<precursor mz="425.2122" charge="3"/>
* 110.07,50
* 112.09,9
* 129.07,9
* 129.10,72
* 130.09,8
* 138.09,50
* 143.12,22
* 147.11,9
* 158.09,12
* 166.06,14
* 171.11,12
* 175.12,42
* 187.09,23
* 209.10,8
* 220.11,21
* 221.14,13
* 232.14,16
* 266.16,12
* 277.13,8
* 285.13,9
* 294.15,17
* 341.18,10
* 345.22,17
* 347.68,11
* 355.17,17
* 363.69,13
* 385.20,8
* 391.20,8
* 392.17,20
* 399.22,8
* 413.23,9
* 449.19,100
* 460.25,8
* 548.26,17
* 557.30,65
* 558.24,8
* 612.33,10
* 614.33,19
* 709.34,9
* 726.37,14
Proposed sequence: KFHAGANVGC[+57.0215]GR
Reliability: 99%
Lower-ranked matches: none close
Modified residues: carbamidomethylation on C10
Formula: C53H84N20O15S
Explained intensity: 45%
Backbone bonds with an ion: 7 of 11
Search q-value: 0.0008
Precursor neutral mass: 1272.615 Da
Specificity: one end was not made by the enzyme
Order taken from the database: K1-H3, A4-A6
Annotation: Imm-H 110.07 | Imm-R-NH3 112.09 | int. AG 129.07 | y1-NH3 158.09 | y1 175.12 | int. HA 209.10 | y2 232.14 | int. FH 285.13 | b7-NH3++ 355.17 | b7++ 363.69 | y3 392.17 | b3 413.23 | y4 449.19 | y5 548.26 | b6 612.33 | b7-NH3 709.34 | b7 726.37

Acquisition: Sample conditions: method: data-dependent acquisition. Proteolysis: trypsin. Precursors were fragmented using HCD.